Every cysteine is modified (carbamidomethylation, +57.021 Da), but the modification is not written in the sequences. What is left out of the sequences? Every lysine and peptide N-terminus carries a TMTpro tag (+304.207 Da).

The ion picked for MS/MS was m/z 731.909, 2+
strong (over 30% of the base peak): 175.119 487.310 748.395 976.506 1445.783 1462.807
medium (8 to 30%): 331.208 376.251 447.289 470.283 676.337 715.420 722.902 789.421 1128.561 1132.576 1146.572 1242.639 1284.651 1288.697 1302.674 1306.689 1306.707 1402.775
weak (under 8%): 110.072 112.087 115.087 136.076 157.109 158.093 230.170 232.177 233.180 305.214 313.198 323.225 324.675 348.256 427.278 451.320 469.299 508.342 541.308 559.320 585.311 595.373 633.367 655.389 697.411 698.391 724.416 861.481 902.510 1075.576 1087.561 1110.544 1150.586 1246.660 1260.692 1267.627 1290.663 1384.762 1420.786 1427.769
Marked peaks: 175.12 -> y1 +R; 487.31 -> y4 +VGR; 715.42 -> y6 +ID; 1087.56 -> y9 +AWD; 376.25 -> b1 +A; 447.29 -> b2 +A; 633.37 -> b3 +W; 748.40 -> b4 +D; 861.48 -> b5 +I; 976.51 -> b6 +D; 1075.58 -> b7 +V; 1288.70 -> b9 +GR; 157.11 -> y1-H2O; 158.09 -> y1-NH3; 469.30 -> y4-H2O; 470.28 -> y4-NH3; 585.31 -> y5-NH3; 697.41 -> y6-H2O; 698.39 -> y6-NH3; 348.26 -> a1; 1260.69 -> a9; 722.90 -> parent-H2O++; 1462.81 -> parent; 313.20 -> int VGR; 112.09 -> immonium R-NH3; 305.21 -> tag ion
Peptide call: AAWDIDVGRR
Chance of being right: 0.99
Modifications: only the fixed ones | Elemental formula: C58[13C]7H104N18[15N]2O18 | Theoretical neutral mass: 1461.8013 Da | Intensity explained: 54% | Cleavages seen: 8 of 9 | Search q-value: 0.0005 | Order taken from the database: G8-R9

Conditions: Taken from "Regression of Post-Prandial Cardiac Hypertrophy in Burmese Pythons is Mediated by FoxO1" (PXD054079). The sample under study is from Python bivittatus. Conditions of this sample: material: heart ventricle tissue; mixed: pooled feeding timepoints (TMT multiplex). Digestion enzyme: trypsin. Acquired on Q Exactive HF-X. Fragment peaks have been charge-reduced to 1+ wherever their charge could be determined.